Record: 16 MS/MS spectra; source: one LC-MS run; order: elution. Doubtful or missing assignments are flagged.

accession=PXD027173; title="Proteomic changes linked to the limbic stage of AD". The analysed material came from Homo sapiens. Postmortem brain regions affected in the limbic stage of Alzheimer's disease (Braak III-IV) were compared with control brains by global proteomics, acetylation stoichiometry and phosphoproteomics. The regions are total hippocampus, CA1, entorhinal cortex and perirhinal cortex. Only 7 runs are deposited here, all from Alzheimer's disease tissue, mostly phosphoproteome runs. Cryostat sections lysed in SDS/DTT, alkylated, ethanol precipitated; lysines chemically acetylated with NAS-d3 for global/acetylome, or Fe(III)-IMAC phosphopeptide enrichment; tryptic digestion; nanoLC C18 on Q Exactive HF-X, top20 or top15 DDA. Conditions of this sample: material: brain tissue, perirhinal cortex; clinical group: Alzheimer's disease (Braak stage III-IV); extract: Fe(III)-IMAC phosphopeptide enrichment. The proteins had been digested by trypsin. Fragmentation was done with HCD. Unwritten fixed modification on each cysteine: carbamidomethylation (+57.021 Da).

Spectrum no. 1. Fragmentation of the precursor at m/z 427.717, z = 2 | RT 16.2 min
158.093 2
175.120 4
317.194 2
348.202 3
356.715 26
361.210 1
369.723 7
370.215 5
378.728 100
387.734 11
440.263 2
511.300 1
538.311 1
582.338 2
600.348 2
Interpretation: RITS(ph)AAR, probability 0.70 or RIT(ph)SAAR, probability 0.25
Protein match: Glial fibrillary acidic protein (GFAP, P14136)
Position in protein: 5-11
Observed mass: 853.419 Da
Peak annotations, taking the likeliest candidate: y1-NH3 158.093, y1 175.120, y3 317.194, parent-H3PO4++ 378.728, b4-H3PO4 440.263, b5-H3PO4 511.300, b6-H3PO4 582.338, y6-H3PO4 600.348

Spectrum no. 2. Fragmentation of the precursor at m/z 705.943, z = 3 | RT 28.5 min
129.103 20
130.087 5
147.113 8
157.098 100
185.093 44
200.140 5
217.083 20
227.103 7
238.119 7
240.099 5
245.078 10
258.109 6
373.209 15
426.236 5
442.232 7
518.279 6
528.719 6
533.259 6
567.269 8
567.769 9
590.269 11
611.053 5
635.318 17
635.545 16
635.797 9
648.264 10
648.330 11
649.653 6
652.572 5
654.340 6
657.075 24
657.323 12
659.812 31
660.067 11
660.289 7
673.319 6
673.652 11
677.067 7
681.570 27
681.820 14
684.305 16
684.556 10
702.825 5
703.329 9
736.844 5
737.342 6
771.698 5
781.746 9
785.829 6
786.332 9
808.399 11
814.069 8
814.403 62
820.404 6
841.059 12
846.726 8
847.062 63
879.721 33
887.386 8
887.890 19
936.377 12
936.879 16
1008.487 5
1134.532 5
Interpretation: DEDGESGGQRS(ph)EAEEGEVR, probability 0.30 or DEDGES(ph)GGQRSEAEEGEVR, probability 0.30
Observed mass: 2114.807 Da
Peak annotations, taking the likeliest candidate: a2 217.083, b2 245.078, y14-H3PO4++ 736.844, y14-H3PO4++ isotope 737.342, y14++ 785.829, y14++ isotope 786.332, y17-H3PO4++ 887.386, y17++ 936.377, y17++ isotope 936.879

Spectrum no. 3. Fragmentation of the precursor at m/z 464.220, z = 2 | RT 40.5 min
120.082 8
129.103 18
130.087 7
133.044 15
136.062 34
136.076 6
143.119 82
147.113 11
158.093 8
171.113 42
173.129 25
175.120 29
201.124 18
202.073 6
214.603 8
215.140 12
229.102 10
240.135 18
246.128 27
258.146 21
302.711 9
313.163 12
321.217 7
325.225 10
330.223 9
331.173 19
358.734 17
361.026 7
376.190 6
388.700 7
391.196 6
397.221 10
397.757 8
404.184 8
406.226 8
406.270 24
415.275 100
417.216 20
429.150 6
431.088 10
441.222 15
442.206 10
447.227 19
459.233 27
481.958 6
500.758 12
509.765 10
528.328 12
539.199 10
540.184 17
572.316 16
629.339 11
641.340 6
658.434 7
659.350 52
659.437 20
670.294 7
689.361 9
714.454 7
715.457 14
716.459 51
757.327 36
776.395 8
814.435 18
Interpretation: GLSLQSS(ph)R, probability 0.70 or GLSLQS(ph)SR, probability 0.25
Protein match: Fasciculation and elongation protein zeta-1 (FEZ1, Q99689)
Position in protein: 296-303
Observed mass: 926.425 Da
Peak annotations, taking the likeliest candidate: a2 143.119, y1-NH3 158.093, b2 171.113, y1 175.120, b3-H2O 240.135, b3 258.146, y3-H3PO4 331.173, y3 429.150, y4-H3PO4 459.233, y4-H2O 539.199, y4-NH3 540.184, y5-H3PO4 572.316, y6-H3PO4 659.350, y5 670.294, y6 757.327

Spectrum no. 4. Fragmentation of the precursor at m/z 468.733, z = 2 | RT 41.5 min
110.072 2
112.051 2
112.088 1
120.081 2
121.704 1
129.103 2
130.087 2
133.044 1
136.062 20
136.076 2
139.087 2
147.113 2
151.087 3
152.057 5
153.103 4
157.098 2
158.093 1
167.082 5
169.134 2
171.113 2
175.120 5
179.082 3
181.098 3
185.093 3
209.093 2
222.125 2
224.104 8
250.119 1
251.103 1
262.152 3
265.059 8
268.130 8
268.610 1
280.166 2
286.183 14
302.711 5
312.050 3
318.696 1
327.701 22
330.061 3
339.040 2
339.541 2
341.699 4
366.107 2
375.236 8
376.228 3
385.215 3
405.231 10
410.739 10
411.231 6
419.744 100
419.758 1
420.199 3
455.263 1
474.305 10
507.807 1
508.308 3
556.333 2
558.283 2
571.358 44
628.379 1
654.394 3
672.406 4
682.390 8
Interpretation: S(ph)PTPVLSR, probability 0.85 or SPT(ph)PVLSR, probability 0.10
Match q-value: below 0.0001
Protein match: Isoform 12 of Sorbin and SH3 domain-containing protein 1 (SORBS1, Q9BX66-12)
Position in protein: 710-717
Observed mass: 935.451 Da
Peak annotations, taking the likeliest candidate: immonium R-NH3 112.088, y1-NH3 158.093, b2-H3PO4 167.082, y1 175.120, y2 262.152, b2 265.059, b3-H3PO4 268.130, y5++ 286.183, y6-H2O++ 327.701, b3 366.107, y3 375.236, y7-H2O++ 376.228, parent-H3PO4++ 419.744, y4 474.305, y5 571.358, y6-H2O 654.394, y6 672.406

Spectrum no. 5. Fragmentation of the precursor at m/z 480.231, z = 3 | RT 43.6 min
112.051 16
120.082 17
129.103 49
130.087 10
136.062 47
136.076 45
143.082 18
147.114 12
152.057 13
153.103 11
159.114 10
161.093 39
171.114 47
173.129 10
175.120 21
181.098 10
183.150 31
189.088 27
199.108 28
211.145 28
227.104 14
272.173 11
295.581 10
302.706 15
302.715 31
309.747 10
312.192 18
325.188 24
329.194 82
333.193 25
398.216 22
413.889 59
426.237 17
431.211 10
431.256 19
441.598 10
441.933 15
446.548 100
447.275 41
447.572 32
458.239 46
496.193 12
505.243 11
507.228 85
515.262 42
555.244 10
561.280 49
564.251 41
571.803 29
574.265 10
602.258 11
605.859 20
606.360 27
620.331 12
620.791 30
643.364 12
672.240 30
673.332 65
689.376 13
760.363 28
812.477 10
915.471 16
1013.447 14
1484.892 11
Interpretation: TPLNPEKYS(ph)PGR, probability 0.99
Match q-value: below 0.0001
Protein match: Isoform 8 of Dystonin (DST, Q03001-13)
Position in protein: 22-33
Observed mass: 1437.671 Da
Peak annotations: immonium Y 136.076, a2 171.114, y1 175.120, b2-H2O 181.098, internal PL-CO 183.150, b2 199.108, internal PL 211.145, internal PE 227.104, b3 312.192, internal PLN 325.188, y3 329.194, y4-H3PO4 398.216, b4 426.237, y11+++ 446.548, parent-H3PO4+++ 447.572, y8-H3PO4++ 458.239, y4 496.193, y8++ 507.228, y9-H3PO4++ 515.262, y9-H2O++ 555.244, y5-H3PO4 561.280, y9++ 564.251, y10-H3PO4++ 571.803, y11-H3PO4++ 620.331, y10++ 620.791, y6-H3PO4 689.376, y8-H3PO4 915.471, y8 1013.447

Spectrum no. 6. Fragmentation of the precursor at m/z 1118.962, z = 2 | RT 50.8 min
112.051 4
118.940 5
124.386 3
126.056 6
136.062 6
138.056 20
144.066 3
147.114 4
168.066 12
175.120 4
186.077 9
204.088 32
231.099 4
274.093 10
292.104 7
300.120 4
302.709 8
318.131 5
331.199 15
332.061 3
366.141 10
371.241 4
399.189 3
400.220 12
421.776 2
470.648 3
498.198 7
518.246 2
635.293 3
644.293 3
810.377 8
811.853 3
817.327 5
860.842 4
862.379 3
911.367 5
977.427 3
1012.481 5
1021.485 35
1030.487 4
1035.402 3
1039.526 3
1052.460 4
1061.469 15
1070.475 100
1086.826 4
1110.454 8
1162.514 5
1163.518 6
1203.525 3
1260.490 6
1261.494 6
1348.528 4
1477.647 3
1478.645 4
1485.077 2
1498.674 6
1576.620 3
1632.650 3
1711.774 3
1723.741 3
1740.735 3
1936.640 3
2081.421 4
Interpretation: TESVTSGPMSPEGS(ph)PSKS(ph)PSK, probability 0.98
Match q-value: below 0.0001
Protein match: Beta-adducin (ADD2, P35612)
Position in protein: 684-704
Observed mass: 2235.909 Da
Peak annotations: y1 147.114, b2 231.099, b3-H2O 300.120, b3 318.131, y3 331.199, b4-H2O 399.189, y4-H3PO4 400.220, y4 498.198, b5 518.246, b7-H2O 644.293, y7 810.377, b10 977.427, parent-NH3++ 1110.454, y11-H3PO4 1162.514, y11-H3PO4 isotope 1163.518, b12 1203.525, y11 1260.490, y11 isotope 1261.494, y14-H3PO4 1477.647, y14-H3PO4 isotope 1478.645, y15 1632.650

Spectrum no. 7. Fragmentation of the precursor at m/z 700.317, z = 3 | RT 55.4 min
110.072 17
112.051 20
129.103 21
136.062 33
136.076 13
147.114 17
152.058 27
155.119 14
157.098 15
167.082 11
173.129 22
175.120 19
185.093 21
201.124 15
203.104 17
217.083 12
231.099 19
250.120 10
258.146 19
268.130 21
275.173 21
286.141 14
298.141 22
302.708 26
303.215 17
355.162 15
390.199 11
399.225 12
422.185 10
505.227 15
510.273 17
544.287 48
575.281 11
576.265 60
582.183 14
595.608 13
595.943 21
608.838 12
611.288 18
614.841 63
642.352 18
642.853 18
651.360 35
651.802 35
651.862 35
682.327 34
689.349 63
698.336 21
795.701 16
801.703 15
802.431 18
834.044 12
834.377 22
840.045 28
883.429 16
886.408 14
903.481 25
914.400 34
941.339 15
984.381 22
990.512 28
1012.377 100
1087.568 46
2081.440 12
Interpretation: S(ph)TDRSQEGAPSTLLADDQK, probability 0.50 or STDRS(ph)QEGAPSTLLADDQK, probability 0.35 or ST(ph)DRSQEGAPSTLLADDQK, probability 0.15
Protein match: Tau-tubulin kinase 1 (TTBK1, Q5TCY1)
Position in protein: 796-814
Observed mass: 2097.929 Da
Peak annotations, taking the likeliest candidate: y1-H2O 129.103, y1 147.114, y2-NH3 258.146, internal PST-H2O 268.130, y2 275.173, internal PST 286.141, internal EGAP 355.162, y3 390.199, internal PSTL 399.225, b8-H3PO4++ 422.185, y4 505.227, y10++ 544.287, y5 576.265, y6 689.349, y7 802.431, y8 903.481, b9-H3PO4 914.400, b8 941.339, a9 984.381, y9 990.512, b9 1012.377, y10 1087.568

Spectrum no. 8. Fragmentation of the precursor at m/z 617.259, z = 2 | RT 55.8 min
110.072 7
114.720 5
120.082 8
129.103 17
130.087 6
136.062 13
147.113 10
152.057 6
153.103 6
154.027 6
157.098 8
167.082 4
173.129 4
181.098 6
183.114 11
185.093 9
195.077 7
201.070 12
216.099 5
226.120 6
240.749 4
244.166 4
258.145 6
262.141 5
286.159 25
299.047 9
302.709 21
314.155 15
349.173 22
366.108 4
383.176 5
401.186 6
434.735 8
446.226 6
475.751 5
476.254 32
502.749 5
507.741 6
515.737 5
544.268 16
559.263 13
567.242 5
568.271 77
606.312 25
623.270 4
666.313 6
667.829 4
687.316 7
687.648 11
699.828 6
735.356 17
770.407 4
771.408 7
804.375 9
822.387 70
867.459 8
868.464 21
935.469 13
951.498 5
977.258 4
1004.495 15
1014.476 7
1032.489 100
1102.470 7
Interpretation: MS(ph)ISEGTVSDK, probability 0.99
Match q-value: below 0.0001
Protein match: Microtubule-associated protein 1B (MAP1B, P46821)
Position in protein: 1519-1529
Observed mass: 1232.503 Da
Peak annotations: y1-H2O 129.103, y1-NH3 130.087, y1 147.113, b2-H3PO4 201.070, internal GTV 258.145, y2 262.141, b2 299.047, b3-H3PO4 314.155, y3 349.173, b4-H3PO4 401.186, y10-H3PO4++ 502.749, parent-H3PO4++ 568.271, y6 606.312, y7 735.356, y8-H2O 804.375, y8 822.387, y9 935.469, y10-H3PO4 1004.495, y10 1102.470

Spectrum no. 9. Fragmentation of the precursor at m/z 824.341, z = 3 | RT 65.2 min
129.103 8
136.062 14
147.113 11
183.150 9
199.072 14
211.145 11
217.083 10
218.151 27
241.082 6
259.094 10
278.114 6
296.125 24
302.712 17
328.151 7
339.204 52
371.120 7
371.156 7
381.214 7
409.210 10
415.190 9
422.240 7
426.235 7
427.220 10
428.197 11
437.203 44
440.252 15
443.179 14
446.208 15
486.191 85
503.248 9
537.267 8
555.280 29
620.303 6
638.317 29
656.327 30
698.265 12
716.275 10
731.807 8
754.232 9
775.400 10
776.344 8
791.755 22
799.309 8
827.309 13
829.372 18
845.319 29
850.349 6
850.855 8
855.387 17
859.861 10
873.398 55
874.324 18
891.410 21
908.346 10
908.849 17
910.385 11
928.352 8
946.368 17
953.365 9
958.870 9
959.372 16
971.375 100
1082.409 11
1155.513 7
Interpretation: ESPLQTPTEDGSEEPGSETS(ph)DAK, probability 0.45 or ESPLQTPTEDGSEEPGSET(ph)SDAK, probability 0.40
Protein match: Microtubule-associated protein tau (MAPT, P10636)
Position in protein: 45-67
Observed mass: 2470.001 Da
Peak annotations, taking the likeliest candidate: y1-H2O 129.103, y1 147.113, internal PL-CO 183.150, b2-H2O 199.072, internal PL 211.145, b2 217.083, y2 218.151, internal EE-H2O 241.082, internal EE 259.094, b3-H2O 296.125, internal PTE 328.151, internal PLQ 339.204, internal EPGS 371.156, b4-H2O 409.210, internal SPLQ 426.235, b4 427.220, y9-H3PO4++ 437.203, internal PLQT 440.252, internal PTED 443.179, y9++ 486.191, y5-H3PO4 503.248, b5-H2O 537.267, b5 555.280, b6-H2O 638.317, b6 656.327, y8-H3PO4 776.344, y9-H3PO4 873.398, y8 874.324, y17++ 908.346, y17++ isotope 908.849, y9-H2O 953.365, y18++ 958.870, y18++ isotope 959.372, y9 971.375, y10-H2O 1082.409, b11 1155.513

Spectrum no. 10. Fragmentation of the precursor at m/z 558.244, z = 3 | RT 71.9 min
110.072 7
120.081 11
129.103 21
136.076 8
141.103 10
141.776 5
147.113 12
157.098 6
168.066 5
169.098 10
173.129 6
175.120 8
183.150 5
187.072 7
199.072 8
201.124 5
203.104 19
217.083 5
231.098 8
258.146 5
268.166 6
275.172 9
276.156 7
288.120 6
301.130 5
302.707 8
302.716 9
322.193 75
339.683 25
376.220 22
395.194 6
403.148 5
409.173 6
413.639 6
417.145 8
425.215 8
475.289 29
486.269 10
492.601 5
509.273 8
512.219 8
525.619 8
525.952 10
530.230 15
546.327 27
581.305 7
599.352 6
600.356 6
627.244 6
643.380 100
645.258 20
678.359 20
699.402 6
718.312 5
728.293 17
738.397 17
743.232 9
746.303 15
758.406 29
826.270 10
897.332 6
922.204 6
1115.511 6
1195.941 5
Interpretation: MSES(ph)LDTADPAVTGAK, probability 0.60 or MS(ph)ESLDTADPAVTGAK, probability 0.40
Protein match: Ras-related protein Rab-3A (RAB3A, P20336)
Position in protein: 187-202
Observed mass: 1671.710 Da
Peak annotations, taking the likeliest candidate: y1-H2O 129.103, internal PA-CO 141.103, y1 147.113, internal PA 169.098, internal AD 187.072, internal SE-H2O 199.072, y2-NH3 201.124, internal SE 217.083, y3-NH3 258.146, internal PAV 268.166, y3 275.172, internal DTA 288.120, y7++ 322.193, y4 376.220, internal DTAD 403.148, b4-H3PO4 417.145, y5 475.289, b5-H3PO4 530.230, y6 546.327, y7 643.380, b6-H3PO4 645.258, b6 743.232, b7-H3PO4 746.303, y8 758.406, b7-H2O 826.270

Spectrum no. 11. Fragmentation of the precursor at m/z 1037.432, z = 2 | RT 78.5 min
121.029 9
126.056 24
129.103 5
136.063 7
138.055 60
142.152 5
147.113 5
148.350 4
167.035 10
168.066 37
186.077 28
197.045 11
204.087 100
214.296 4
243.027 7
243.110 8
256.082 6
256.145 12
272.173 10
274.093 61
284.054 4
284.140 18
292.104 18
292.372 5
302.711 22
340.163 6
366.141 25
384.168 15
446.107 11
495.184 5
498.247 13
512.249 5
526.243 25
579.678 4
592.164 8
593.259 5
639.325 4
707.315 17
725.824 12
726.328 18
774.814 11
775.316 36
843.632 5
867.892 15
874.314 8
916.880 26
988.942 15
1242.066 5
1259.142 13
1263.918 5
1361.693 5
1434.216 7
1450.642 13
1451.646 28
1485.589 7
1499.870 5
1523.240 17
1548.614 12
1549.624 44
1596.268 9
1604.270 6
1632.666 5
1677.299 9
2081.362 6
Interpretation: GGGAPWPGGAQTYS(ph)PSSTCR, probability 0.90
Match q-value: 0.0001
Protein match: Protein MTSS 2 (MTSS2, Q765P7)
Position in protein: 287-306
Observed mass: 2072.849 Da
Peak annotations: b4 243.110, b5 340.163, a6 498.247, b6 526.243, y6 707.315, y14-H3PO4++ 725.824, y14-H3PO4++ isotope 726.328, y14++ 774.814, y7 874.314, y14-H3PO4 1450.642, y14 1548.614

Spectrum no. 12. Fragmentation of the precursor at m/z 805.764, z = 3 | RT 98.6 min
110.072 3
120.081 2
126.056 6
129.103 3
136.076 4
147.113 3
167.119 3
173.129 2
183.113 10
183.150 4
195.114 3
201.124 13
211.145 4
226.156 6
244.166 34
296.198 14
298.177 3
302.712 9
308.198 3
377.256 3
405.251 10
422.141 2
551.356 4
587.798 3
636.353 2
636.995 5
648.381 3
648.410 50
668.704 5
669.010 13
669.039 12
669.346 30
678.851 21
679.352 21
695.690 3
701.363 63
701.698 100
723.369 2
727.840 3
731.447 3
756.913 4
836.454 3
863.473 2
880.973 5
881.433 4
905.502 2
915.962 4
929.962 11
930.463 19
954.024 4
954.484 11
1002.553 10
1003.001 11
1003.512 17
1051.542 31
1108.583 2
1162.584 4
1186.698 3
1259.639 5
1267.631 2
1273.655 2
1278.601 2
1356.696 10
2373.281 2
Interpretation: VTIPPPSSSVAISNHVT(ph)PPPIPK, probability 0.70 or VTIPPPSSSVAIS(ph)NHVTPPPIPK, probability 0.15
Protein match: Adaptin ear-binding coat-associated protein 1 (NECAP1, Q8NC96)
Position in protein: 195-217
Observed mass: 2414.270 Da
Peak annotations, taking the likeliest candidate: immonium H 110.072, y1-H2O 129.103, y1 147.113, a2 173.129, b2-H2O 183.113, b2 201.124, y2-H2O 226.156, y2 244.166, b3-H2O 296.198, internal IPP 308.198, internal IPPP 405.251, y5 551.356, y6 648.410, y20+++ 701.363, y20+++ isotope 701.698, y7-H3PO4 731.447, y18-H3PO4++ 905.502, y19-H3PO4++ 954.024, y18++ 954.484, y20-H3PO4++ 1002.553, y20++ 1051.542

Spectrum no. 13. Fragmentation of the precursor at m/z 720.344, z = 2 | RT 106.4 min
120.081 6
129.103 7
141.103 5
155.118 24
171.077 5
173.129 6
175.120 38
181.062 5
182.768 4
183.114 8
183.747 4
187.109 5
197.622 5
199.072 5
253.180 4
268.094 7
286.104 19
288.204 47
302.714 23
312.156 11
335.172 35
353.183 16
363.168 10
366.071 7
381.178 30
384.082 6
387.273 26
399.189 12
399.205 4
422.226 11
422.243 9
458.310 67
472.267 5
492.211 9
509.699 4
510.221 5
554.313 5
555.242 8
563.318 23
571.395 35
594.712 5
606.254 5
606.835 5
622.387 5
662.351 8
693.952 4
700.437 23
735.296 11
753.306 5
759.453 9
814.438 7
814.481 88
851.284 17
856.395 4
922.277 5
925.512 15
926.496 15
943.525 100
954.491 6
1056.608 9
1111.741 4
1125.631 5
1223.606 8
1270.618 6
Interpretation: ESS(ph)IENEIAVLR, probability 0.95
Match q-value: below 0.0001
Protein match: Calcium/calmodulin-dependent protein kinase type 1D (CAMK1D, Q8IU85)
Position in protein: 63-74
Observed mass: 1438.673 Da
Peak annotations: y1 175.120, b2-H2O 199.072, b3-H3PO4 286.104, y2 288.204, b3-H2O 366.071, b3 384.082, y3 387.273, b4-H3PO4 399.189, y4 458.310, y8++ 472.267, y10-H3PO4++ 563.318, y5 571.395, y11-H3PO4++ 606.835, y6 700.437, y7 814.481, b7-H2O 851.284, y8-H2O 925.512, y8-NH3 926.496, y8 943.525, y9 1056.608, y10-H3PO4 1125.631, y10 1223.606

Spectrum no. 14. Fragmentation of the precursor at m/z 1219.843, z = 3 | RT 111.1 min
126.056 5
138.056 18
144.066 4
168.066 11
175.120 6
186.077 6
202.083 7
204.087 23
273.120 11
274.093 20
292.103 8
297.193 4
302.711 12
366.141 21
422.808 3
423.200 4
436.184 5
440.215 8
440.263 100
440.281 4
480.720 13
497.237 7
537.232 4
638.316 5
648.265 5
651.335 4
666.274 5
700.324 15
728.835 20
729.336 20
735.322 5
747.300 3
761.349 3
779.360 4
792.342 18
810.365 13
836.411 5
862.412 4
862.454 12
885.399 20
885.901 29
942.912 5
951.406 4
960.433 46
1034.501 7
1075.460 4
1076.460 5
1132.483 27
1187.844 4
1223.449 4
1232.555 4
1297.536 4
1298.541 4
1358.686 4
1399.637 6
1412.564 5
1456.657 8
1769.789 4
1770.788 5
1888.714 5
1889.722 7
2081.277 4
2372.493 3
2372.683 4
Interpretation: NSAYTELGDSCVDMETDPSEGPGLGDPAGGGT(ph)PPAR, probability 0.99
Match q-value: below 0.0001
Protein match: Voltage-dependent L-type calcium channel subunit beta-1 (CACNB1, Q02641)
Position in protein: 509-544
Observed mass: 3656.507 Da
Peak annotations: y1 175.120, b2 202.083, b3 273.120, b4 436.184, internal PGLGD 440.215, y4 440.263, y10++ 480.720, b5 537.232, b6-H2O 648.265, y15-H3PO4++ 651.335, b6 666.274, y15++ 700.324, y16++ 728.835, y16++ isotope 729.336, y7 735.322, b7-H2O 761.349, b7 779.360, y8 792.342, y19-H3PO4++ 836.411, y10-H3PO4 862.454, y19++ 885.399, y19++ isotope 885.901, y20++ 942.912, b9 951.406, y10 960.433, y12-H3PO4 1034.501, y11 1075.460, y11 isotope 1076.460, y12 1132.483, b12 1297.536, b12 isotope 1298.541, y16-H3PO4 1358.686, y15 1399.637, b13 1412.564, y16 1456.657, y19 1769.789, y19 isotope 1770.788, b17 1888.714, b17 isotope 1889.722

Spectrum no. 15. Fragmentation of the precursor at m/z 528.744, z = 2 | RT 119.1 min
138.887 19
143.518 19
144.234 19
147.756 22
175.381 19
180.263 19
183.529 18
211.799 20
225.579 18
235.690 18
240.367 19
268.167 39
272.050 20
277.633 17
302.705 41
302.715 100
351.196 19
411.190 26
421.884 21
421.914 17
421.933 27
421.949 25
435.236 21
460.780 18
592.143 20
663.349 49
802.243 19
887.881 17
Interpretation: (ac)-AS(ph)LDLPYR, probability 0.90
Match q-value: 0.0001
Protein match: F-box only protein 41 (FBXO41, Q8TF61)
Position in protein: 2-9
Observed mass: 1055.473 Da
Peak annotations: b4-H3PO4 411.190, y3 435.236, y5 663.349

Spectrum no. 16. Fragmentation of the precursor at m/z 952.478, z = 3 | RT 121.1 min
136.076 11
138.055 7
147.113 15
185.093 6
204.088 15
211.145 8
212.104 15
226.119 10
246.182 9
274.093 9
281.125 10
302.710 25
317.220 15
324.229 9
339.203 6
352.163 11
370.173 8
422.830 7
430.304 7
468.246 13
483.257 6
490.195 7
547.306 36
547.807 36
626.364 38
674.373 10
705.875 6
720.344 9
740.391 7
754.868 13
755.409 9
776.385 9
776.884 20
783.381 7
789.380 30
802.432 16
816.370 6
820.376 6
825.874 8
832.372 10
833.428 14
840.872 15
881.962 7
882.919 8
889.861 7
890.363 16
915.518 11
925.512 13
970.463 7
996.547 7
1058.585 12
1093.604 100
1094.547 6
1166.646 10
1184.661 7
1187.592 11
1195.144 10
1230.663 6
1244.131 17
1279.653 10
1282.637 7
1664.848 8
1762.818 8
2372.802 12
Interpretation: NPSALCSGSRLS(ph)EPLLPAGLEPGSPLR, probability 0.45 or NPSALCS(ph)GSRLSEPLLPAGLEPGSPLR, probability 0.25 or NPSALCSGS(ph)RLSEPLLPAGLEPGSPLR, probability 0.20
Protein match: Isoform 3 of Protein tweety homolog 1 (TTYH1, Q9H313-3)
Position in protein: 424-450
Observed mass: 2854.412 Da
Peak annotations, taking the likeliest candidate: b2 212.104, internal PAG 226.119, b3-H2O 281.125, internal PLL 324.229, internal LPAG 339.203, b4-H2O 352.163, b4 370.173, internal PAGLE 468.246, b5 483.257, y11++ 547.306, y11++ isotope 547.807, y6 626.364, y7 755.409, b15-H3PO4++ 776.385, b15-H2O++ 816.370, y9 925.512, y10 996.547, y11 1093.604, b16-H3PO4 1664.848, b16 1762.818